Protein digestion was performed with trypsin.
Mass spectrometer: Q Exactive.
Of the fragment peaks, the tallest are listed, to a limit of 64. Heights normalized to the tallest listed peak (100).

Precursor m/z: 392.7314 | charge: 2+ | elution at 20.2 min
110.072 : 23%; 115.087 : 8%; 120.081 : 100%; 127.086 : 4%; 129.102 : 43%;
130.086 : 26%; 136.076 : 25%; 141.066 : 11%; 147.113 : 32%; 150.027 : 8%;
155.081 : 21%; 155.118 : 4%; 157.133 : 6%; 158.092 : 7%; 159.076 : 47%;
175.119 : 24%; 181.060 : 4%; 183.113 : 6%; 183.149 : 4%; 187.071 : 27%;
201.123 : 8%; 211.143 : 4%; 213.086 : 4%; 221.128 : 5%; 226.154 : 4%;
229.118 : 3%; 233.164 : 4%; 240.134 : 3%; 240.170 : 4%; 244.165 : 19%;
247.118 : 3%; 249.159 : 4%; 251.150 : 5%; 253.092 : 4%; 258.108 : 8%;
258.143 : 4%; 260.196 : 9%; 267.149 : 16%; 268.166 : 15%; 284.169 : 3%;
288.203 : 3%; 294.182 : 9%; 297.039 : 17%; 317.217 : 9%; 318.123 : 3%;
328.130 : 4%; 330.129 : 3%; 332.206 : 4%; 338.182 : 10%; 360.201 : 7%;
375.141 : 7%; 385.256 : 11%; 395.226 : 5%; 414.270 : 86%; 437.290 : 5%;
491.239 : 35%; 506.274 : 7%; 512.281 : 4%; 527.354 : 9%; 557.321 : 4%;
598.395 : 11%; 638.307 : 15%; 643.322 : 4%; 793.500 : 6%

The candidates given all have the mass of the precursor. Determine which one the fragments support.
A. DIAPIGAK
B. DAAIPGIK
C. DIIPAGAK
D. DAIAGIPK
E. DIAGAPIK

Answer: B
Number of matched b and y ions: 2 for A, 8 for B, 2 for C, 5 for D and 3 for E.

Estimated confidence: near certain
Matched peaks: 129.102 = y1-H2O+ | 130.086 = y1-NH3+ | 147.113 = y1+ | 159.076 = a2+ | 187.071 = b2+ | 258.108 = b3+ | 260.196 = y2+ | 268.166 = internal-IPG | 317.217 = y3+ | 414.270 = y4+ | 527.354 = y5+ | 598.395 = y6+